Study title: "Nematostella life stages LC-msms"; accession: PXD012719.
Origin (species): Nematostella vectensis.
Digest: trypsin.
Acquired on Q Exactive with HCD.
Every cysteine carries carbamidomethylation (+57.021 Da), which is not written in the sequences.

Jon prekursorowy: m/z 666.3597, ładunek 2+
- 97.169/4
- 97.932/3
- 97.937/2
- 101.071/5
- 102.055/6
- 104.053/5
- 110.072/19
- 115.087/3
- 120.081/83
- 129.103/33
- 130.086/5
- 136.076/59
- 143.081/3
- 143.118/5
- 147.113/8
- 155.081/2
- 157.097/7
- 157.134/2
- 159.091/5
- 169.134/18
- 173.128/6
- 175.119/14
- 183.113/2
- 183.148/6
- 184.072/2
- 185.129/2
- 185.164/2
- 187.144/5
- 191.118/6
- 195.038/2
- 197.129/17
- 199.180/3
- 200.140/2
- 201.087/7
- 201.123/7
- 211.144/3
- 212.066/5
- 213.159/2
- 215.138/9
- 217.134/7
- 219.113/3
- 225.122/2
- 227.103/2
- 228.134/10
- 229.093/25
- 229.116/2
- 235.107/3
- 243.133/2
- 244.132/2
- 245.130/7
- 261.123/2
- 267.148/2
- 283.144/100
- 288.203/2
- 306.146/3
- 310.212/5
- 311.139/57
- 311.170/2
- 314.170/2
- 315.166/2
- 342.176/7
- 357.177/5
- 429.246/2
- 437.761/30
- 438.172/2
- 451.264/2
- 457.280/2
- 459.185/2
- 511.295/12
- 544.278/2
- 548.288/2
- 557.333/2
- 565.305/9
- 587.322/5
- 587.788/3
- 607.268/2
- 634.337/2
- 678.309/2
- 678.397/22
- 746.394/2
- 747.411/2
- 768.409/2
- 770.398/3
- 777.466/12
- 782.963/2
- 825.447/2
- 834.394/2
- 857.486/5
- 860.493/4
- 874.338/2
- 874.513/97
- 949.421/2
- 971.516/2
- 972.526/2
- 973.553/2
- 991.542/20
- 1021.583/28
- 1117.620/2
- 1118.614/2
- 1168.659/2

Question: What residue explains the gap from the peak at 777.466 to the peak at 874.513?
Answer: A residue mass of 97.053, that of proline (P), matches the observed gap of 97.047.

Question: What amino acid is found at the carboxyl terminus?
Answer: The residue is arginine (R).

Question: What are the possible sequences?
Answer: YFFPVLNYLR - firm

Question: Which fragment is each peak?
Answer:
imm. F	120.081
imm. Y	136.076
int PV-CO	169.134
y1	175.119
int VL-CO	185.164
int PV	197.129
int LN-CO	200.140
int VL	213.159
int FP-CO	217.134
int LN	228.134
int FP	245.130
a2	283.144
y2	288.203
int PVL	310.212
b2	311.139
y7-NH3++	429.246
y7++	437.761
y3	451.264
int FPVL	457.280
y8++	511.295
y4-NH3	548.288
y4	565.305
int PVLNY	587.322
y5	678.397
y6	777.466
y7-NH3	857.486
y7	874.513
y8	1021.583
y9	1168.659